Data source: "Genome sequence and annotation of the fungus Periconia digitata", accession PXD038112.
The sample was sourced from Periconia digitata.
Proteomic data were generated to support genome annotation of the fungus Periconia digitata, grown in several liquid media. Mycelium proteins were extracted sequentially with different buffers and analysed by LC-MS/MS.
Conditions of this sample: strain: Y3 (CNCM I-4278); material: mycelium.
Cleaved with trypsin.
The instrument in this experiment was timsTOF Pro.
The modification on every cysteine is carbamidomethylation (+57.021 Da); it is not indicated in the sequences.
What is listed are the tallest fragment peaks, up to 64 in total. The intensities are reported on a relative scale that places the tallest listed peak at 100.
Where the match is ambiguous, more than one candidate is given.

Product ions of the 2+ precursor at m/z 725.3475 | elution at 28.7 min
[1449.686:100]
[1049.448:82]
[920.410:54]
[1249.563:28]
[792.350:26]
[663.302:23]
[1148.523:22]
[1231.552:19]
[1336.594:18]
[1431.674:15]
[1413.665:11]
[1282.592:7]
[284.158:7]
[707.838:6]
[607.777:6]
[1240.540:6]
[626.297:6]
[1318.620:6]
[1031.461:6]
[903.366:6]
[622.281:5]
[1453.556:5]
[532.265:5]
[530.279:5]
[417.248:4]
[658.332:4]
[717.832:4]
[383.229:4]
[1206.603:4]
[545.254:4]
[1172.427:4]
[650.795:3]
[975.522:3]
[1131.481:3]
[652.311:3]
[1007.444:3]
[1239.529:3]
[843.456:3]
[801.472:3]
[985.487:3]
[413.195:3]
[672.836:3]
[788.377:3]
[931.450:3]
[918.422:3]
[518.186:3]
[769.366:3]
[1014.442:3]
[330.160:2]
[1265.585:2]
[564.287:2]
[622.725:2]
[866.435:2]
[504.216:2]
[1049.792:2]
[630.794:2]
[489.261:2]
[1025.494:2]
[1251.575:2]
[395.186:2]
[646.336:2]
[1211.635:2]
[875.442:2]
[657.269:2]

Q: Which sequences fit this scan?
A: LSTVEQEMDELR
Confidence: secure

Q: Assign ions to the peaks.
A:
1449.686  p
1049.448  y_8
920.410  y_7
1249.563  y_10
792.350  y_6
663.302  y_5
1148.523  y_9
1231.552  y_10-H2O
1336.594  y_11
284.158  b_3-H2O
1031.461  y_8-H2O
903.366  y_7-NH3
532.265  y_4
530.279  b_5
417.248  y_3
658.332  b_6
383.229  b_4-H2O
1131.481  y_9-NH3
918.422  b_8
518.186  internal-EQEM
769.366  b_7-H2O

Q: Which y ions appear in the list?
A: y3, y4, y5, y6, y7, y8, y9, y10 and y11.

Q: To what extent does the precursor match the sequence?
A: Expected m/z 725.3481; deviation -0.9 ppm.

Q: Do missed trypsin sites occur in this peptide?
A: None present.